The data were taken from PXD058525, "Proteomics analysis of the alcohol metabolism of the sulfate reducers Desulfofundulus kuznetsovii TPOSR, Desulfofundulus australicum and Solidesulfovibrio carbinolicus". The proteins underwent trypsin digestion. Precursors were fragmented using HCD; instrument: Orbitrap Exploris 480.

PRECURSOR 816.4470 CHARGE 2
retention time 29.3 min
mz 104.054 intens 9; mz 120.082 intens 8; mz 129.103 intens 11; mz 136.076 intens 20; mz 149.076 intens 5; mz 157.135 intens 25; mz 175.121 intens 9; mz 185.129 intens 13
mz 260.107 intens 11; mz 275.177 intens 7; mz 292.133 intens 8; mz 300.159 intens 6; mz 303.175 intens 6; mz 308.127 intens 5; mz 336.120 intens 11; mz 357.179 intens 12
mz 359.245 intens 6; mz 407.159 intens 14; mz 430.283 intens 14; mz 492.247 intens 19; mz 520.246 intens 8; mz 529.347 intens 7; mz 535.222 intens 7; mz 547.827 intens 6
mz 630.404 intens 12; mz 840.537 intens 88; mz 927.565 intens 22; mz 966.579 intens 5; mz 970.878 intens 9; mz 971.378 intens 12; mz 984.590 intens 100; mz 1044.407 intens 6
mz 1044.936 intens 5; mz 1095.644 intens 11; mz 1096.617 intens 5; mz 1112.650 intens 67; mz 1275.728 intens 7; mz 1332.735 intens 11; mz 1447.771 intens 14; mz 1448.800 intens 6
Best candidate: AIDGYQGSPITVAALR, secure, 99%
Modified residues: none; Precursor mass error: +7.1 ppm; Share of listed intensity explained: 80%; Source protein: Integrase (C3Y92_08395, A0A4P6HJH0); Order not fixed by the main ion series: A1-I2, P9-I10, A14-L15
Fragment assignments:
984.590 → y(10)
840.537 → y(8)
1112.650 → y(11)
157.135 → a(2)
927.565 → y(9)
136.076 → immonium Y
492.247 → a(5)
430.283 → y(4)
1447.771 → y(14)
185.129 → b(2)
357.179 → b(4)
630.404 → y(6)
336.120 → int. DGY
1332.735 → y(13)
1095.644 → y(11)-NH3
175.121 → y(1)
520.246 → b(5)
292.133 → int. YQ
529.347 → y(5)
1275.728 → y(12)
547.827 → y(11)-H2O^2
359.245 → y(3)
300.159 → b(3)
966.579 → y(10)-H2O